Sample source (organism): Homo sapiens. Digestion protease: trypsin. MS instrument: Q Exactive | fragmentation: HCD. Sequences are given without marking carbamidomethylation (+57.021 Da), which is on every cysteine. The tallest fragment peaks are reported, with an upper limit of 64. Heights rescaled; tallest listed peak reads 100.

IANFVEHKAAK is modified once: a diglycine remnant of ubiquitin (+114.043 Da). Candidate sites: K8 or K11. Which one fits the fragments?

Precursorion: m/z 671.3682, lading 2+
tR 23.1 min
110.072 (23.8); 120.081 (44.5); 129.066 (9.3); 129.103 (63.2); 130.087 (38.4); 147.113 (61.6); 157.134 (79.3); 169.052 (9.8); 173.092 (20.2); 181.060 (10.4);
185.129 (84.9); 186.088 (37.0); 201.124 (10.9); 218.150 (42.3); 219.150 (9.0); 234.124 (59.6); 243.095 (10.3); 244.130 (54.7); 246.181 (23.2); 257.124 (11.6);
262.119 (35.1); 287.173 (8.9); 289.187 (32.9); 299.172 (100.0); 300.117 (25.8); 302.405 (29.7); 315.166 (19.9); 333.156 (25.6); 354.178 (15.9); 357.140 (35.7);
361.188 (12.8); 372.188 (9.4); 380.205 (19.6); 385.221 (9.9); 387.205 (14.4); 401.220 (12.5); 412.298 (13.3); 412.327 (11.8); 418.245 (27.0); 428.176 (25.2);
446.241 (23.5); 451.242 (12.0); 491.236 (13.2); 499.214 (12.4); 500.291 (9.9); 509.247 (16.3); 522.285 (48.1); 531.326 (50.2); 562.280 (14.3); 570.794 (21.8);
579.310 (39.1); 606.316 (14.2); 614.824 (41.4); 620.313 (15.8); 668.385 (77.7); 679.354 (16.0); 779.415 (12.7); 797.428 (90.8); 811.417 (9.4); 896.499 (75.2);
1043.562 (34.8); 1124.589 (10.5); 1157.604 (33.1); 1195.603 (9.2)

Modification at K8 explains y(1)+ at 147.113, y(2)+ at 218.150 and y(3)+ at 289.187; modification at K11 does not. K8 carries the modification: IANFVEHK[+114.0429]AAK.

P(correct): 99%
Peak labels: 147.113: y(1)+; 218.150: y(2)+; 289.187: y(3)+; 531.326: y(4)+; 668.385: y(5)+; 797.428: y(6)+; 896.499: y(7)+; 1043.562: y(8)+; 522.285: y(8)++; 1157.604: y(9)+; 579.310: y(9)++; 614.824: y(10)++; 185.129: b(2)+; 299.172: b(3)+; 446.241: b(4)+; 811.417: b(7)+; 1124.589: b(9)+; 129.103: y(1)-H2O+; 130.087: y(1)-NH3+; 201.124: y(2)-NH3+; 779.415: y(6)-H2O+; 570.794: y(9)-NH3++; 606.316: y(10)-NH3++; 157.134: a(2)+; 418.245: a(4)+; 186.088: int. AN; 234.124: int. NF-CO; 262.119: int. NF; 333.156: int. ANF; 361.188: int. NFV; 380.205: int. HK[+114.0429]; 385.221: int. K[+114.0429]AA; 451.242: int. HK[+114.0429]A; 491.236: int. EHK[+114.0429]-H2O; 509.247: int. EHK[+114.0429]; 110.072: H immonium; 120.081: F immonium